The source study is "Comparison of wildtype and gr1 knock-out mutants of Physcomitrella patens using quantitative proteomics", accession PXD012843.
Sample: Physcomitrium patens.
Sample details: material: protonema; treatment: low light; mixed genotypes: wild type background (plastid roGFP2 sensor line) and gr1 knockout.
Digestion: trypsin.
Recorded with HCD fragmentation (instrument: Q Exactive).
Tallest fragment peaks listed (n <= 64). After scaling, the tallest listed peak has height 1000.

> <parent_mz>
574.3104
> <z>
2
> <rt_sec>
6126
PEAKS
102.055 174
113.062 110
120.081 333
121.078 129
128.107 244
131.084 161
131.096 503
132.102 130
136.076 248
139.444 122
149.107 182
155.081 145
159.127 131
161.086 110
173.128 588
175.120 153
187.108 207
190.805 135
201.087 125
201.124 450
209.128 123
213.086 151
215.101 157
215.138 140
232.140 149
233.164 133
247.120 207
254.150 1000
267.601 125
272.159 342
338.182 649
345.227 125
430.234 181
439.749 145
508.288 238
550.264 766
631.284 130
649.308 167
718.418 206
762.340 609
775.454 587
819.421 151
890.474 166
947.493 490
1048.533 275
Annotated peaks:
| m/z | ion |
|---|---|
| 175.120 | y1 |
| 232.140 | y2 |
| 345.227 | y3 |
| 508.288 | y4 |
| 718.418 | y6 |
| 775.454 | y7 |
| 890.474 | y8 |
| 947.493 | y9 |
| 1048.533 | y10 |
| 201.124 | b2 |
| 173.128 | a2 |
| 136.076 | Y immonium |
Match: VTGN[Deamidated]GPIYLGR
How sure: 0.50
Runners-up: VTGN[Deamidated]GPIYIGR, probability 0.50
Mass alone cannot separate the I and L versions.